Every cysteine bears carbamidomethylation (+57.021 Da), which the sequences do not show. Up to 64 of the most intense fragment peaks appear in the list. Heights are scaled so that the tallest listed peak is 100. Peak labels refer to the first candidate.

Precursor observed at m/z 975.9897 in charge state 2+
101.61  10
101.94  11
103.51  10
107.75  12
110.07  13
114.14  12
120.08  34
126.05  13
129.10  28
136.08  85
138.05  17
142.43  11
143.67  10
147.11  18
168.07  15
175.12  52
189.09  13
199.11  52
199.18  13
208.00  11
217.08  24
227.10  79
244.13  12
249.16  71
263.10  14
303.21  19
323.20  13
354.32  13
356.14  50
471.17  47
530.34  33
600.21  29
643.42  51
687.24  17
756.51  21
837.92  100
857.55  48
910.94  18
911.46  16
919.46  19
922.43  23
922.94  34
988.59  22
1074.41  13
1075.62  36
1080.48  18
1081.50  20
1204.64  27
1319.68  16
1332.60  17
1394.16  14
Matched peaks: [(175.12, "y1 +R"), (303.21, "y2 +K"), (530.34, "y4 +NI"), (643.42, "y5 +L"), (756.51, "y6 +I"), (857.55, "y7 +T"), (988.59, "y8 +M"), (1075.62, "y9 +S"), (1319.68, "y11 +DE"), (837.92, "y14^2 +PEE"), (919.46, "y15^2 +Y"), (910.94, "y15-NH3^2"), (249.16, "a2"), (189.09, "internal ES-CO"), (199.11, "internal PE-CO"), (217.08, "internal ES"), (227.10, "internal PE"), (356.14, "internal PEE"), (471.17, "internal PEED"), (600.21, "internal PEEDE"), (687.24, "internal PEEDES"), (136.08, "Y immonium")]
Suggested sequence: LYPEEDESMTILNIKR (prob. 90%)
Modified residues: none
Calculated monoisotopic mass: 1949.9768 Da
Matched intensity: 66%
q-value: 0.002
Observed mass: 1949.965 Da
Order not fixed by the main ion series: P3-E5, D6-E7, N13-I14

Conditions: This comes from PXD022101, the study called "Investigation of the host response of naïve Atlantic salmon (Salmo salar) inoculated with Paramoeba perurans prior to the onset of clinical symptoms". The sample derives from Salmo salar. Naive Atlantic salmon were challenged with the amoeba Paramoeba perurans, the cause of amoebic gill disease, and gill and serum were sampled from unchallenged controls and at 2, 3, 4, 7, 9, 11 and 14 days post-inoculation (four fish per timepoint). Label-free proteomics compared each timepoint with naive controls to characterise the early host immune response. This deposit holds serum runs only. The sample: material: blood serum. Protease used: trypsin. Instrument: Q Exactive (fragmentation by HCD).